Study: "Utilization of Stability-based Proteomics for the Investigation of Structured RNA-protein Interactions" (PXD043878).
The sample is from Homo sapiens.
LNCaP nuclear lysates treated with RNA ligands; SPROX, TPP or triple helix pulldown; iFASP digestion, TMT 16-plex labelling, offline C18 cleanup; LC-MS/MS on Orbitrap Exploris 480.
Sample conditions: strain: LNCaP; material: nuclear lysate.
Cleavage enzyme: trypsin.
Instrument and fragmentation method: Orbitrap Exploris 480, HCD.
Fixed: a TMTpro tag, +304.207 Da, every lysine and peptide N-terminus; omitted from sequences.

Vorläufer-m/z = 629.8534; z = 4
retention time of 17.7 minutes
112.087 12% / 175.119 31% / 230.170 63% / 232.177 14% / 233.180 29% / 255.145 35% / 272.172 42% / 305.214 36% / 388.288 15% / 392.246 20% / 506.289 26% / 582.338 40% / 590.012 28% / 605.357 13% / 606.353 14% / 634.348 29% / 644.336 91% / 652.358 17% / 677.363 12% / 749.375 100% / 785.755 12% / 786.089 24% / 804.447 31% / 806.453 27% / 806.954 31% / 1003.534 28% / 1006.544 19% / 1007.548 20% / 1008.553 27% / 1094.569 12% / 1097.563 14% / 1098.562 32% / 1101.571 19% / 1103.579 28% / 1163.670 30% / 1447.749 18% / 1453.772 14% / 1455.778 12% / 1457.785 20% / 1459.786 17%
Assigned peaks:
112.09: imm R-NH3
175.12: y1
255.15: y2-NH3
272.17: y2
305.21: intact tag
392.25: b1
506.29: b2
582.34: y8++
590.01: y11+++
605.36: int N[+0.9840]GK
606.35: a3
634.35: b3
644.34: y6
677.36: b7++
749.38: b4
1163.67: y8
Interpretation: SNQN[+0.9840]GKDSKPSSTPR
Confidence: 98%
Formula: C87[13C]21H181N25[15N]6O36
Calculated monoisotopic mass: 2515.3812 Da
Bonds covered: 8 of 14
From protein: Nucleophosmin (NPM1, P06748)
Residues the ladder does not order: G5-D7, S8-K9, P10-T13